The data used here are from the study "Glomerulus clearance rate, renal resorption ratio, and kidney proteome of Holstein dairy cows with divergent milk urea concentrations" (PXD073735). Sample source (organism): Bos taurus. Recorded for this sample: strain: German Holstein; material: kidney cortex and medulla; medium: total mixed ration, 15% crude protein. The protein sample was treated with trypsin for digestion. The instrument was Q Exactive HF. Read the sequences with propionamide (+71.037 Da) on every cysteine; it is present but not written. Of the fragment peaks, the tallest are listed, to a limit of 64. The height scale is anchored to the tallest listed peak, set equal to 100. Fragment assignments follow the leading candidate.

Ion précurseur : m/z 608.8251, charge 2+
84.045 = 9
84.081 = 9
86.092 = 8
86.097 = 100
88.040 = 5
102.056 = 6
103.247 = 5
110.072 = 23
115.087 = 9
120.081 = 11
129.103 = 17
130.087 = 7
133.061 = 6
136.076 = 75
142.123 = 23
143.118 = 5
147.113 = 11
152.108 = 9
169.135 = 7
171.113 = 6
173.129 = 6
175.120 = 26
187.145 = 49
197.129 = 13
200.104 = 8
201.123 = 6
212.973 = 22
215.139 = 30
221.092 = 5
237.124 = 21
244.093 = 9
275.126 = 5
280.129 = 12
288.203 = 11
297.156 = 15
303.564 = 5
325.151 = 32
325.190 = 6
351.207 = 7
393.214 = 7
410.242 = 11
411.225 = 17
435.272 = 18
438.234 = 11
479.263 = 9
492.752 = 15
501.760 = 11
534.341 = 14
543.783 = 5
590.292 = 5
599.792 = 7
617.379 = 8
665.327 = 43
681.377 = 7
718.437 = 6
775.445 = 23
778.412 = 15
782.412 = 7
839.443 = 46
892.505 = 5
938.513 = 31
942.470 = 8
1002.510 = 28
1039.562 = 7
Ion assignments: 175.120 y1 | 288.203 y2 | 435.272 y3 | 534.341 y4 | 681.377 y5 | 839.443 y7 | 1002.510 y8 | 501.760 y8^2+ | 215.139 b2 | 617.379 y5-CH4SO | 775.445 y7-CH4SO | 411.225 y7-H2O^2+ | 938.513 y8-CH4SO | 492.752 y8-H2O^2+ | 1039.562 y9-CH4SO | 197.129 b2-H2O | 187.145 a2 | 221.092 int. YG | 86.097 immonium L/I | 120.081 immonium F | 136.076 immonium Y
Best match: LTYGTM(ox)VFIR
Probability: 0.99
PTMs: oxidation on M6
Calculated mass: 1215.6322 Da
Bonds covered: 7 of 9
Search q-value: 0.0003
Protein match: Peroxisomal acyl-coenzyme A oxidase 1 (ACOX1, Q3SZP5)
Position in protein: 273-282
Order not fixed by the main ion series: L1-T2, G4-T5